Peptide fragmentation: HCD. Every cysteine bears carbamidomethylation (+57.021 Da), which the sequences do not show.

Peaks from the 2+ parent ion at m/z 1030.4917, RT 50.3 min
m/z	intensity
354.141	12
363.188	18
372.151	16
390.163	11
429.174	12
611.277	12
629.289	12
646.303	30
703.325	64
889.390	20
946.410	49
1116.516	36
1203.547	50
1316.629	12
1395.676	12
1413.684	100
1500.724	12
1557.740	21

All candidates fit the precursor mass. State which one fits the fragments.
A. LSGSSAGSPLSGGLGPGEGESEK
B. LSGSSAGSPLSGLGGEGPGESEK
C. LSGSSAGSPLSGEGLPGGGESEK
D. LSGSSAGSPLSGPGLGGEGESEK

B, sequence LSGSSAGSPLSGLGGEGPGESEK.

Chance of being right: 0.99
Peak labels: y15 = 1413.684; y7 = 703.325; y13 = 1203.547; y10 = 946.410; y12 = 1116.516; y6 = 646.303; y17 = 1557.740; y9 = 889.390; y3 = 363.188; b8-H2O = 629.289; y16 = 1500.724; y15-H2O = 1395.676; y14 = 1316.629